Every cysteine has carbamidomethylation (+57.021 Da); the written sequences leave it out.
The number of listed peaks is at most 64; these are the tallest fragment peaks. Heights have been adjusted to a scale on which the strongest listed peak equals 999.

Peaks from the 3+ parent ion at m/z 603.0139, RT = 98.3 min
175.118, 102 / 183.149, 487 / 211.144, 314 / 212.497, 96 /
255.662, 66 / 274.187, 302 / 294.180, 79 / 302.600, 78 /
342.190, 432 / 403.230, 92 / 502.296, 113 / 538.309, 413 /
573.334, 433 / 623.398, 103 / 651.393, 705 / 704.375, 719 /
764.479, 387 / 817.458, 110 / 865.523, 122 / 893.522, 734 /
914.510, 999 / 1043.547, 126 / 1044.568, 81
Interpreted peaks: 175.118 = y1, 274.187 = y2, 403.230 = y3, 502.296 = y4, 573.334 = y5, 704.375 = y6, 817.458 = y7, 914.510 = y8, 1043.547 = y9, 342.190 = b3, 538.309 = b5, 651.393 = b6, 764.479 = b7, 893.522 = b8, 623.398 = a6, 865.523 = a8, 183.149 = PL-CO internal, 211.144 = PL internal
Sequence: RANPVLLEPLMAVEVR, 99%
Bond coverage: 12 of 15
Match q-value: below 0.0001
Source protein: Elongation factor G (fusA, A0A4Y4B0X9)

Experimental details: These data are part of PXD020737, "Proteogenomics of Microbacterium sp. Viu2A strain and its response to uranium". The specimen is from Microbacterium sp. Sample details: strain: Viu2A. Digested with trypsin. The data come from Q Exactive HF.